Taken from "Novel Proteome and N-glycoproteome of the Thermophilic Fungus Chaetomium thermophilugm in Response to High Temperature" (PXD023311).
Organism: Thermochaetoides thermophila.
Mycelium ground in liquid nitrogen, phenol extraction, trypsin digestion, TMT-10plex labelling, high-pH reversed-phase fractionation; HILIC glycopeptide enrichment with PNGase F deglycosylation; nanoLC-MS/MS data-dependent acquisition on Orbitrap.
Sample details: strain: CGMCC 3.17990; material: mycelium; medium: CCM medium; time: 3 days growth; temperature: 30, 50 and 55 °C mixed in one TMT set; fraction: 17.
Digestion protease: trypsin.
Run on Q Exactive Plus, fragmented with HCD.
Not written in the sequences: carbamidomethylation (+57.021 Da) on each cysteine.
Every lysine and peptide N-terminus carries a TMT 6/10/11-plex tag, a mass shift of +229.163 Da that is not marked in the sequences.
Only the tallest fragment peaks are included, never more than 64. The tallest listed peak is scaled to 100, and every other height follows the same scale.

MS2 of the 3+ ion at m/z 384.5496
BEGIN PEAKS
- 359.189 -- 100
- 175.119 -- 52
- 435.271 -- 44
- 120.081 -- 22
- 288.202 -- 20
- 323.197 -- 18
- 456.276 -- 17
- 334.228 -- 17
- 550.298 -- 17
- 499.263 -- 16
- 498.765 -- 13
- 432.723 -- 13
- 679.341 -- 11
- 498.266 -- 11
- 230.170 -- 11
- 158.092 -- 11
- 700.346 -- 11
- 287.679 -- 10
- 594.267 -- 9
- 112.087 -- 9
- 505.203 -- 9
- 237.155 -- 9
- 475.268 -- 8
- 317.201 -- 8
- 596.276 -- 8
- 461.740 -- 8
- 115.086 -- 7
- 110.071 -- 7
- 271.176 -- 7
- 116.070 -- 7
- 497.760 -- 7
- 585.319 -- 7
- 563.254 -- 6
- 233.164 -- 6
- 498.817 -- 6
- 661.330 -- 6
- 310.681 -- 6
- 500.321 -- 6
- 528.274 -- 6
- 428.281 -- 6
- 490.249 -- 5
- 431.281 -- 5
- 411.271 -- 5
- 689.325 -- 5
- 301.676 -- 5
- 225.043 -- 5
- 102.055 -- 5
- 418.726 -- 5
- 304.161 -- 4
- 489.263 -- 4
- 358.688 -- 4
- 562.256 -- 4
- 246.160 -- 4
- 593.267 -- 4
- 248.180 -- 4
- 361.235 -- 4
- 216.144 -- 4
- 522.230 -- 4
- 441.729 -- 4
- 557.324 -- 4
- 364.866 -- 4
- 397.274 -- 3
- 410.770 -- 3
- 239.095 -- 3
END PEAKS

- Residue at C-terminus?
  R, arginine.

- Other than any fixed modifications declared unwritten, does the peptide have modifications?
  Negative.

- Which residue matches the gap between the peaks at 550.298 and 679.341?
  Peak-to-peak difference 129.043; matches glutamate (E), residue mass 129.043.

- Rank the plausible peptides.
  SREDFLR 99%

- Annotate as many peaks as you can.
  175.119 [y1]; 288.202 [y2]; 435.271 [y3]; 550.298 [y4]; 679.341 [y5]; 317.201 [b1]; 237.155 [b2^2]; 301.676 [b3^2]; 359.189 [b4^2]; 432.723 [b5^2]; 489.263 [b6^2]; 158.092 [y1-NH3]; 271.176 [y2-NH3]; 661.330 [y5-H2O]; 456.276 [b2-NH3]; 585.319 [b3-NH3]; 700.346 [b4-NH3]; 102.055 [Imm-E]; 112.087 [Imm-R-NH3]; 120.081 [Imm-F]; 230.170 [whole tag]

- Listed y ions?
  y1, y2, y3, y4 and y5.

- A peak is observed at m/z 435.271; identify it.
  m/z 435.271 corresponds to y3, i.e. the last 3 residues (FLR), charge 1+.

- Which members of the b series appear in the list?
  b1, b2, b3, b4, b5 and b6.